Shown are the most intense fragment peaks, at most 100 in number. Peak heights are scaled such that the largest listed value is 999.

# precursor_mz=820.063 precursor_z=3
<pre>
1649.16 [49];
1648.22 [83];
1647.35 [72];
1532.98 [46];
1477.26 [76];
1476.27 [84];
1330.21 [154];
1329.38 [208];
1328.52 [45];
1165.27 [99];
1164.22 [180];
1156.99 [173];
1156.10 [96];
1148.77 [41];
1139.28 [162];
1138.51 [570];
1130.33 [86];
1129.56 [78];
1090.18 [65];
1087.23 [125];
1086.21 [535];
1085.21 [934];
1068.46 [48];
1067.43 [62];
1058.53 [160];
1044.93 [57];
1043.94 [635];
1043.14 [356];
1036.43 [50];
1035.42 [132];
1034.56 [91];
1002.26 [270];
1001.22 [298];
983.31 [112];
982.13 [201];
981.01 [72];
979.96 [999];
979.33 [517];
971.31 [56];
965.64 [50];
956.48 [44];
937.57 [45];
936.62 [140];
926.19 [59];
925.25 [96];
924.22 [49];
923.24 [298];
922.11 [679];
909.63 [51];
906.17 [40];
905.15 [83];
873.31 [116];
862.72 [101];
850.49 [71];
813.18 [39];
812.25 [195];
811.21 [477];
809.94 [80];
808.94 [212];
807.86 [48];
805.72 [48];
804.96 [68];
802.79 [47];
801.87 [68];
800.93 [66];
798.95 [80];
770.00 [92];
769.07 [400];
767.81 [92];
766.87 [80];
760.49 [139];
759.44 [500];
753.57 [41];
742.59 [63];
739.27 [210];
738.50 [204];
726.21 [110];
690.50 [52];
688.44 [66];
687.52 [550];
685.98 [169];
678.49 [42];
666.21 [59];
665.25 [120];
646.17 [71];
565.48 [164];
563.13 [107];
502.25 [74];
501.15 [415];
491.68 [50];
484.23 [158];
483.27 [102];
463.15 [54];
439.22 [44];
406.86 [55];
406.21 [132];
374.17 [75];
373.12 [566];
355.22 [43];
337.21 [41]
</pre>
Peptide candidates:
#1 APSFNELYYPFFGNPNVQPEK (prob. 0.99)
Elemental formula: C117H160N26O33; Monoisotopic mass: 2457.1641 Da; Precursor neutral mass: 2457.167 Da; Order not shown by the fragments: A1-N5, P10-F11, N16-V17, P19-K21
Fragment ions:
y3	373.12
y3 M+1	374.17
y7^2+	406.21
y8^2+	463.15
y9^2+	491.68
y4	501.15
y4 M+1	502.25
y10^2+	565.48
b6	646.17
b11^2+	665.25
y12^2+	687.52
b12^2+	739.27
y13^2+	769.07
y7	811.21
y7 M+1	812.25
y14^2+	850.49
b15^2+	873.31
b8-NH3	905.15
b8-NH3 M+1	906.17
b8	922.11
b8 M+1	923.24
y8	925.25
y8 M+1	926.19
y16^2+	971.31
b17^2+	979.33
y9	982.13
y9 M+1	983.31
b18-H2O^2+	1034.56
b18^2+	1043.94
b9-H2O	1067.43
b9-H2O M+1	1068.46
b9	1085.21
b9 M+1	1086.21
y10	1129.56
b11	1329.38
b11 M+1	1330.21
b14	1647.35
b14 M+1	1648.22

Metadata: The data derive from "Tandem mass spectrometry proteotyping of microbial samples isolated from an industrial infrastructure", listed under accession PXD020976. Microbial isolates from water of two industrial radionuclide storage pools were cultured and identified by tandem mass spectrometry proteotyping (phylopeptidomics). Each isolate proteome was analysed to determine its taxonomy, with no experimental comparison between conditions. The peptides come from proteins digested with trypsin. What were the spectra measured on? LTQ Orbitrap. Low-resolution MS/MS; allow 0.5 m/z on fragment masses.